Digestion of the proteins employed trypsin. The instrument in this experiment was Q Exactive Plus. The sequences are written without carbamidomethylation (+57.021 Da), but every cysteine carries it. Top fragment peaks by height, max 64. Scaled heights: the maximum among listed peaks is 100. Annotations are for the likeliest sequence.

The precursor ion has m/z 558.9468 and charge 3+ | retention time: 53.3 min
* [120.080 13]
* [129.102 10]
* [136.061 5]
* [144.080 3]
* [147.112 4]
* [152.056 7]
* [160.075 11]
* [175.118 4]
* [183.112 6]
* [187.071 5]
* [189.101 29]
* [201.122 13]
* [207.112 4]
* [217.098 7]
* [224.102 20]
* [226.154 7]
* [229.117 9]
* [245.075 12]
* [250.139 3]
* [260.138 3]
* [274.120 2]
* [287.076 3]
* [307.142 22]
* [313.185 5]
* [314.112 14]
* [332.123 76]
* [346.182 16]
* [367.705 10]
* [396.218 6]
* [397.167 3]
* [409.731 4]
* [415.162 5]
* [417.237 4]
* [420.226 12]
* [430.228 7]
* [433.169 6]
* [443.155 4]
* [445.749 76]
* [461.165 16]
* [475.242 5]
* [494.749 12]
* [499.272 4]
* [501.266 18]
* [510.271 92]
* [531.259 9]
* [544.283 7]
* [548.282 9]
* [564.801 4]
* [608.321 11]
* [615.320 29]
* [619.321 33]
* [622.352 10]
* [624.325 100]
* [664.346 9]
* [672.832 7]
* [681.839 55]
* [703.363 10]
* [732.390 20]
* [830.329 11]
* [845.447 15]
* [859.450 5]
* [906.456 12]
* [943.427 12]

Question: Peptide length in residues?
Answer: It contains 15 residues.

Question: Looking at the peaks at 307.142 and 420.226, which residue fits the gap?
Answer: Here the gap is 113.084, a match for leucine or isoleucine (L/I) with its residue mass of 113.084.

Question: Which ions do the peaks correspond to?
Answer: 129.10 y1-H2O | 147.11 y1 | 224.10 b3-H3PO4 | 274.12 b5²⁺ | 307.14 y2 | 420.23 y3 | 531.26 y4-NH3 | 548.28 y4 | 564.80 y10²⁺ | 619.32 y5 | 732.39 y6 | 830.33 b8 | 845.45 b9-H3PO4 | 943.43 b9

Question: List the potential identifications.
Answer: S(ph)PGPKPEGLLAQLCK (near certain, 99%)

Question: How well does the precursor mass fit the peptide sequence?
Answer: The error is -1.6 ppm, given a calculated m/z of 558.9477.

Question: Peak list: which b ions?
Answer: b5, b8 and b9.

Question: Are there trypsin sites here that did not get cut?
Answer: Count: 0.